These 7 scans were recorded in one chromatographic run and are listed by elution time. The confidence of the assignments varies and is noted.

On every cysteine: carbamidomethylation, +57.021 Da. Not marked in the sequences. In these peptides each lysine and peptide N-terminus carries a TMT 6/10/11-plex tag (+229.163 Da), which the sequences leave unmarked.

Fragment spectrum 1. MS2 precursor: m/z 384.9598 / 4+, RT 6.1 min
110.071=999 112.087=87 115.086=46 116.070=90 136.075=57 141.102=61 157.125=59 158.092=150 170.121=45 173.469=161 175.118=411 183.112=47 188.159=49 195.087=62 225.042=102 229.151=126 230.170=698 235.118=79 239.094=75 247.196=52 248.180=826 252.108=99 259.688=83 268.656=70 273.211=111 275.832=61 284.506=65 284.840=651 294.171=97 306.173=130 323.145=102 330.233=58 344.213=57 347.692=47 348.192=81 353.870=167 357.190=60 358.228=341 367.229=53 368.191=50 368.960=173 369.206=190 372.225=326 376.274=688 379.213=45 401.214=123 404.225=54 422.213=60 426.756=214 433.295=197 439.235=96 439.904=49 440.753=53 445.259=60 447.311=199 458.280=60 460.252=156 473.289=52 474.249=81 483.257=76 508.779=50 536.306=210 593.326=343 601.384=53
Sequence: unknown

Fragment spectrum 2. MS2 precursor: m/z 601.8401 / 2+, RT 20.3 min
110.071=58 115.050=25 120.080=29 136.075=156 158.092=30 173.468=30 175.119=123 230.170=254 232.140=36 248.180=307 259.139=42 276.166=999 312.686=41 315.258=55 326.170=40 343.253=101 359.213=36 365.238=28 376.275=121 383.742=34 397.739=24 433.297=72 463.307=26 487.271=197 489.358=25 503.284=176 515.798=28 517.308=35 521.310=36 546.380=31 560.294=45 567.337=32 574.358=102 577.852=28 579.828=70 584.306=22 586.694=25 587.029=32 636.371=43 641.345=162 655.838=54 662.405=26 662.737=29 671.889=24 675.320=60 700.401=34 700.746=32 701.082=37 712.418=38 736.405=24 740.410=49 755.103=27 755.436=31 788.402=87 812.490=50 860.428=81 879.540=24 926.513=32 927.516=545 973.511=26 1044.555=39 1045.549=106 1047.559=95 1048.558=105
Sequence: ICVPIDTR (confidence 0.60)
Labelled peaks: y1-17 158.092 | y1 175.119 | intact tag 230.170 | y2-17 259.139 | y2 276.166 | a1 315.258 | int. PID 326.170 | b1 343.253 | b2 503.284 | a3 574.358 | y5-17 584.306 | y6 700.401 | b5 812.490 | y7 860.428 | b6 927.516

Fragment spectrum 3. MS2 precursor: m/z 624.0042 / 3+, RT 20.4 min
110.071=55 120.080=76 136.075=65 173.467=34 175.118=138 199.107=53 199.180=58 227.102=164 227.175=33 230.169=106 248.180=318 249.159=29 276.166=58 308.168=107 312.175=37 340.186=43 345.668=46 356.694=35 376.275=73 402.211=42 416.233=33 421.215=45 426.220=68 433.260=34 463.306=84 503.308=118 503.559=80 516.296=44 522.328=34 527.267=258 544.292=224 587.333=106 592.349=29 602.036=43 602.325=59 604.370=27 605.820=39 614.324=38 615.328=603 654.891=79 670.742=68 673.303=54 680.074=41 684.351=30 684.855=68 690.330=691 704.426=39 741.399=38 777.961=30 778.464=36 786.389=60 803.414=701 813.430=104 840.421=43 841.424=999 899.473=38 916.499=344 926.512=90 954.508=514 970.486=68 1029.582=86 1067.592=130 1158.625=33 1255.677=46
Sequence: unidentified

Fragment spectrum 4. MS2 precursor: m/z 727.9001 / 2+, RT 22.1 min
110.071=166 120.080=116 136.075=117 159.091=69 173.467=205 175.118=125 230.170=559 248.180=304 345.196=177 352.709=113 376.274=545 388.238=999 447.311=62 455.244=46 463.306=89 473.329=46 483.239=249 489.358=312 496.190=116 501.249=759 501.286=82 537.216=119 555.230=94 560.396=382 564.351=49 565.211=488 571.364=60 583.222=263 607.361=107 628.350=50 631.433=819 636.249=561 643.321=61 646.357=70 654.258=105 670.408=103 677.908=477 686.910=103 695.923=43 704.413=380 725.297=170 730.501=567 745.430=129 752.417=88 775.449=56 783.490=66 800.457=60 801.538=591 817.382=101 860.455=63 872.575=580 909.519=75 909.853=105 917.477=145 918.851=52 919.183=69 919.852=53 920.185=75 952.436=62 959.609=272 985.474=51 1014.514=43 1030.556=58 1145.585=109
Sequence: unknown

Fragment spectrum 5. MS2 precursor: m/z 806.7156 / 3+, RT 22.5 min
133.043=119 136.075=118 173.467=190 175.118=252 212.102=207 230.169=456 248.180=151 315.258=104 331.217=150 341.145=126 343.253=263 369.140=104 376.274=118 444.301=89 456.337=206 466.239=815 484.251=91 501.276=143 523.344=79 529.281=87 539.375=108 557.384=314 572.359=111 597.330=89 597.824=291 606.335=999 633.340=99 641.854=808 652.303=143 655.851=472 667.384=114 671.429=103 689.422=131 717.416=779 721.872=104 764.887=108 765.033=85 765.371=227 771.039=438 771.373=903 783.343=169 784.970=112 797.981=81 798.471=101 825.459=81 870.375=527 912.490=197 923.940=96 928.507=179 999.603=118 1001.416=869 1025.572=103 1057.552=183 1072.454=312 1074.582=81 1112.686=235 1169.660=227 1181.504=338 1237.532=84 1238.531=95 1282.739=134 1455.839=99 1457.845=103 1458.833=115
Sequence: unidentified
Part of the spectrum fits: TIGAVNTIIPQTR (2+, m/z 806.98): y1 175.118 | b2 444.301 | y4 501.276 | b4 572.359 | b5 671.429 | b8 999.603 | b9 1112.686 | y11 1169.660 | y12 1282.739

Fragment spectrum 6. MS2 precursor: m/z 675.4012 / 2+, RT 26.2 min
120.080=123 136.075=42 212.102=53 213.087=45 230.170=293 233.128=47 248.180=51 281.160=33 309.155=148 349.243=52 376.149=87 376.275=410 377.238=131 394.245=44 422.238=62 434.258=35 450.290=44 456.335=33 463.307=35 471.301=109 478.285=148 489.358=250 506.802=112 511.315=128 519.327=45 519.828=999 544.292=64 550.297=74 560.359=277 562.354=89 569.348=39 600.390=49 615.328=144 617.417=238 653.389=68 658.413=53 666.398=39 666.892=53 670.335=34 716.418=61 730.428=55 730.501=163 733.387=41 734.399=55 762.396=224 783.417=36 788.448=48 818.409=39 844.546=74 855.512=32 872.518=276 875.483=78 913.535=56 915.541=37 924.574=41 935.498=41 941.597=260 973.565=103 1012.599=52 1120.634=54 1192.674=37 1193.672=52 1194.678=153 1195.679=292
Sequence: not identified
Part of the spectrum fits: NAEAFIPDPYDPSK (3+, m/z 674.69): y1 376.275 | y2 463.307 | b3 544.292 | y3 560.359 | b4 615.328 | b5 762.396 | b6 875.483 | y6 935.498

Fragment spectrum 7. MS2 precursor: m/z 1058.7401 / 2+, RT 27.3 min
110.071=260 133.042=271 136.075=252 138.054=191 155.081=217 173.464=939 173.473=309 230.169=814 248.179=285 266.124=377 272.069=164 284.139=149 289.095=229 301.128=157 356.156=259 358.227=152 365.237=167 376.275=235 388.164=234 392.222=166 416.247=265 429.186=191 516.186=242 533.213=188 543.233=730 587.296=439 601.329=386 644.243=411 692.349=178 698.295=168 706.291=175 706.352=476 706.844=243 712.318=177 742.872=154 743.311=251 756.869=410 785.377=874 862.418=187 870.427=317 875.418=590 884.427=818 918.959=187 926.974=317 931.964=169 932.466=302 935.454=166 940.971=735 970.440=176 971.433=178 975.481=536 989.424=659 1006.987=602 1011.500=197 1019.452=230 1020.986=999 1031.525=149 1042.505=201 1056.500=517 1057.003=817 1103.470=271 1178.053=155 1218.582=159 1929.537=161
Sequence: no confident match

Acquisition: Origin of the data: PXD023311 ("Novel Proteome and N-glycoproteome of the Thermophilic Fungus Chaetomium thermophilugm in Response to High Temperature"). Organism of origin: Thermochaetoides thermophila. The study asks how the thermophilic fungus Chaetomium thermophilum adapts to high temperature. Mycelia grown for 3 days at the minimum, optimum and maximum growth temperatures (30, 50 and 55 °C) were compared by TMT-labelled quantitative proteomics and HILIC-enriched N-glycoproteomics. Recorded for this sample: strain: CGMCC 3.17990; material: mycelium; medium: CCM medium; time: 3 days growth; temperature: 30, 50 and 55 °C mixed in one TMT set; fraction: 12. The proteins were cleaved with trypsin. Instrument = Q Exactive Plus; fragmentation = HCD.